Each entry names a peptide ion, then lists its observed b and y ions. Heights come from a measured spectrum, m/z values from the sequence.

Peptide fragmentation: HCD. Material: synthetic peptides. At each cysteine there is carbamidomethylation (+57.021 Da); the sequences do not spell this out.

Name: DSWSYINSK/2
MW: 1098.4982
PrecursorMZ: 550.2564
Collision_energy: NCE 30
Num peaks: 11
147.113 70 y1
203.066 110 b2
234.145 110 y2
348.188 300 y3
389.146 30 b3
449.227 60 y7++
461.272 230 y4
476.178 30 b4
624.335 340 y5
711.367 999 y6
897.446 240 y7

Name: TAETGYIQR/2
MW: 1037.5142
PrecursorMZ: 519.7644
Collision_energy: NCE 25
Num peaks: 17
173.092 869 b2
175.119 100 y1
302.135 290 b3
303.178 180 y2
318.677 20 y5++
369.201 40 y6++
403.182 120 b4
416.262 260 y3
433.722 110 y7++
469.241 30 y8++
579.325 160 y4
623.267 30 b6
636.346 579 y5
736.351 10 b7
737.394 849 y6
866.437 999 y7
937.474 80 y8

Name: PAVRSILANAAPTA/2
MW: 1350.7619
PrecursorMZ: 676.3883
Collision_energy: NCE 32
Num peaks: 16
169.097 40 b2
191.103 160 y2
288.155 999 y3
359.193 50 y4
369.237 20 b7++
404.756 50 b8++
424.267 20 b4
461.777 340 b9++
497.296 190 b10++
532.814 20 b11++
624.383 30 b6
737.467 60 b7
808.504 100 b8
922.547 110 b9
993.584 190 b10
1064.621 839 b11

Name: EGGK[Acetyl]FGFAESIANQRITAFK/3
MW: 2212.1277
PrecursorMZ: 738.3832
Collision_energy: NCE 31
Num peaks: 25
147.113 100 y1
187.071 10 b2
294.181 120 y2
365.218 60 y3
414.198 80 b4
466.266 60 y4
524.799 40 y9++
579.350 20 y5
581.341 30 y10++
624.857 140 y11++
689.378 150 y12++
724.896 370 y13++
735.451 20 y6
798.431 170 y14++
826.941 999 y15++
863.510 40 y7
900.476 809 y16++
977.553 110 y8
985.528 20 y17++
1014.039 40 y18++
1048.590 230 y9
1161.674 60 y10
1248.706 110 y11
1377.749 60 y12
1448.786 10 y13

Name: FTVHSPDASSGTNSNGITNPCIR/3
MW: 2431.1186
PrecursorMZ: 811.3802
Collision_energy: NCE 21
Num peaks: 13
545.286 874 y4
659.329 375 y5
694.807 125 b14++
751.829 250 b15++
760.377 999 y6
780.340 375 b16++
789.370 125 y15++
836.882 250 b17++
873.461 125 y7
887.406 250 b18++
930.483 375 y8
944.427 250 b19++
1044.526 125 y9

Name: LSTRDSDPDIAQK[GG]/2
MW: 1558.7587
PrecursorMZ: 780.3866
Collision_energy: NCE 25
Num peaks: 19
261.156 759 y1
389.214 400 y2
458.272 20 b4
460.251 629 y3
494.223 40 b9++
550.765 70 b10++
573.336 140 y4
586.283 50 b11++
650.312 30 b12++
660.331 50 b6
680.329 30 y11++
775.358 999 b7
785.415 500 y6
872.411 20 b8
900.442 40 y7
987.438 519 b9
1100.522 779 b10
1171.559 799 b11
1299.618 689 b12

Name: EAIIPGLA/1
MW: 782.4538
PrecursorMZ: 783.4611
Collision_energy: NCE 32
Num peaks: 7
201.087 80 b2
203.139 30 y2
314.171 30 b3
357.213 40 y4
470.297 999 y5
581.329 40 b6
583.381 40 y6

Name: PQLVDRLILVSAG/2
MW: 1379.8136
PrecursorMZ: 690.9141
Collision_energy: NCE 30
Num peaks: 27
147.076 150 y2
226.119 529 b2
234.108 300 y3
333.177 70 y4
339.203 240 b3
355.203 30 b6++
411.745 300 b7++
438.271 30 b4
446.261 50 y5
468.287 779 b8++
524.829 999 b9++
553.298 20 b5
559.345 20 y6
574.364 300 b10++
617.880 210 b11++
653.398 30 b12++
709.399 40 b6
822.483 120 b7
828.530 40 y8
935.567 400 b8
943.557 80 y9
1042.625 160 y10
1048.651 539 b9
1147.720 420 b10
1155.710 350 y11
1234.752 80 b11
1283.768 50 y12

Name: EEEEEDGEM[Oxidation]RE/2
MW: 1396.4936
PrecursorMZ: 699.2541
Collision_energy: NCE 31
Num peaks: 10
148.060 114 y1
259.092 999 b2
304.162 215 y2
388.135 202 b3
451.197 455 y3
637.261 759 y5
752.288 948 y6
881.331 759 y7
1010.373 480 y8
1139.416 392 y9

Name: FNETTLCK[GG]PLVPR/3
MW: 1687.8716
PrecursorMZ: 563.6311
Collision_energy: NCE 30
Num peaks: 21
175.119 30 y1
262.119 150 b2
272.172 270 y2
291.192 140 y5++
371.240 110 y3
391.161 40 b3
412.261 90 y6++
484.324 90 y4
492.276 120 y7++
548.818 50 y8++
581.377 999 y5
593.257 10 b5
599.342 40 y9++
649.866 60 y10++
706.341 20 b6
714.387 60 y11++
771.409 50 y12++
823.515 120 y6
983.545 140 y7
1096.630 50 y8
1197.677 30 y9

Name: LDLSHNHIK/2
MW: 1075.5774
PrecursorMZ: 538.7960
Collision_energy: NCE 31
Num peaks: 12
147.113 999 y1
229.118 240 b2
260.197 210 y2
368.198 110 y6++
409.201 90 b7++
424.741 320 y7++
482.254 220 y8++
511.299 260 y4
648.358 190 y5
735.390 220 y6
817.395 350 b7
930.479 270 b8

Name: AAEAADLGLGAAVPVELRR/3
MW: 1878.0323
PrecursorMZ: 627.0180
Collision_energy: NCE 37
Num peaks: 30
143.081 589 b2
175.119 240 y1
272.124 440 b3
331.220 10 y2
343.161 150 b4
385.238 250 y6++
414.198 30 b5
434.772 60 y7++
444.304 120 y3
470.290 60 y8++
505.809 50 y9++
529.225 20 b6
534.320 310 y10++
573.347 30 y4
590.862 160 y11++
619.372 789 y12++
672.415 20 y5
675.914 999 y13++
733.428 440 y14++
768.946 509 y15++
769.468 749 y6
804.465 460 y16++
868.536 80 y7
868.986 170 y17++
904.505 30 y18++
939.573 70 y8
1010.611 30 y9
1067.632 100 y10
1180.716 10 y11
1237.738 30 y12